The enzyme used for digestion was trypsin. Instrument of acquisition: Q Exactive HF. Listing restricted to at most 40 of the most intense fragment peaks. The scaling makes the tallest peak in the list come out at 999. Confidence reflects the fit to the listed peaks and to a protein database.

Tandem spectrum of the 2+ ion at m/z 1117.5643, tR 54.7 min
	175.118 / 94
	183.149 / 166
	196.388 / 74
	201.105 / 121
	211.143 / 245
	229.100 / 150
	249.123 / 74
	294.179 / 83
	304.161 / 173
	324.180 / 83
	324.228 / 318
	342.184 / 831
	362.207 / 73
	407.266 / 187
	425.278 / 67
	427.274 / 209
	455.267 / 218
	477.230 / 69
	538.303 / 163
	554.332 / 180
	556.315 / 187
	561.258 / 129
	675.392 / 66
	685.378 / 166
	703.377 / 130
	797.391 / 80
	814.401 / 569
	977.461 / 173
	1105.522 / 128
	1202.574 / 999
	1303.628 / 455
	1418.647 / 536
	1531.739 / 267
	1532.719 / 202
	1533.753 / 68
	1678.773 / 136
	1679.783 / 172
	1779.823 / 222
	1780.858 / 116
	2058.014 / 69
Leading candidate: MPLITFIDTPGAYPGVGAEER - 0.50 / MPIITFIDTPGAYPGVGAEER - 0.50
Mass alone cannot separate the I and L versions.
Precursor neutral mass: 2233.114 Da
Fragment ions (best match):
175.118 y1
304.161 y2
561.258 y5
814.401 y8
977.461 y9
1105.522 y11
1202.574 y12
1303.628 y13
1418.647 y14
1531.739 y15
1779.823 y17
229.100 b2
342.184 b3
455.267 b4
556.315 b5
703.377 b6
538.303 b5-H2O
685.378 b6-H2O
201.105 a2
427.274 a4
183.149 internal-PL-CO
211.143 internal-PL
249.123 internal-TF
324.228 internal-PLI
362.207 internal-ITF
477.230 internal-TFID